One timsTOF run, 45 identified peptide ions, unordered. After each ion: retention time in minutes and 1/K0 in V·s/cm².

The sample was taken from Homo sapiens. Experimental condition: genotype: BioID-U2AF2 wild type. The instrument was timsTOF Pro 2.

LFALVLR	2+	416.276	74.7	0.812
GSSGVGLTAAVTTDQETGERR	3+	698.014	46.6	0.949
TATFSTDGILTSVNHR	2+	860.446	62.1	1.170
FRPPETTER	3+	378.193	29.4	0.714
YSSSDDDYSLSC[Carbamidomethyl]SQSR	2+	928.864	40.3	1.102
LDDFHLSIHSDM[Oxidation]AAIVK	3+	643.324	62.5	0.947
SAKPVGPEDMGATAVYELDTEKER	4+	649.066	61.8	0.953
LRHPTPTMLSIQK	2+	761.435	42.8	1.066
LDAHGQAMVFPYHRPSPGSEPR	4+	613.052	47.9	0.964
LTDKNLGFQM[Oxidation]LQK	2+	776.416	50.3	1.081
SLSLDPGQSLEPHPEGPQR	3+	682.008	59.3	0.969
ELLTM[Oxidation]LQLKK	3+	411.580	61.4	0.775
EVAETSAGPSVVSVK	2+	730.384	48.2	1.015
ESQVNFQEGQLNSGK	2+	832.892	46.1	1.070
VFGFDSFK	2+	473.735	70.5	0.850
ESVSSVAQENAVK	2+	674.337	37.8	0.985
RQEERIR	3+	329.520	38.5	0.682
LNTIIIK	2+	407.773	52.5	0.784
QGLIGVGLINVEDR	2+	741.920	80.2	1.058
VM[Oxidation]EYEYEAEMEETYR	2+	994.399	61.3	1.142
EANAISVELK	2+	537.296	52.3	0.885
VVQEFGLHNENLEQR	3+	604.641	51.6	0.899
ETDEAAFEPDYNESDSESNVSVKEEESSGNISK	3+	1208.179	57.9	1.140
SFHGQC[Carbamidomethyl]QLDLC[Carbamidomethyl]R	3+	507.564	41.5	0.817
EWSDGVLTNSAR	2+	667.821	55.4	0.998
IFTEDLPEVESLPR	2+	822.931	79.8	1.082
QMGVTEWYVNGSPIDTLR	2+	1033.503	84.0	1.186
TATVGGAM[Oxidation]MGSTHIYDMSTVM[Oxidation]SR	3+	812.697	59.4	1.085
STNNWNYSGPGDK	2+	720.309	39.1	0.987
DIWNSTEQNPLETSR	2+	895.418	69.5	1.100
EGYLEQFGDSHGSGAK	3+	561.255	47.0	0.871
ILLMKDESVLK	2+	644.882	59.6	1.010
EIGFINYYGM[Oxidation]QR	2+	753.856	67.2	1.049
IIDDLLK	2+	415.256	58.3	0.819
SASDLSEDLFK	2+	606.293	64.6	0.922
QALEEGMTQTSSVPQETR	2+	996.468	49.2	1.175
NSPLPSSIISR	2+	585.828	58.6	0.923
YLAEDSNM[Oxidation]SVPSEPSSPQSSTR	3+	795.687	47.7	0.946
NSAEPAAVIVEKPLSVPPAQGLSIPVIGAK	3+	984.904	90.2	1.075
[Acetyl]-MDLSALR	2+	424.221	75.5	0.807
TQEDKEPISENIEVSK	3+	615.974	43.4	0.851
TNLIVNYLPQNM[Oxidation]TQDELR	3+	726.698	76.6	0.918
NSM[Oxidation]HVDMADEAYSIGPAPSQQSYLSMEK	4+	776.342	70.0	1.009
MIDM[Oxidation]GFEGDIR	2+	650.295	57.7	0.971
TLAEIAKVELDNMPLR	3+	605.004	83.1	0.882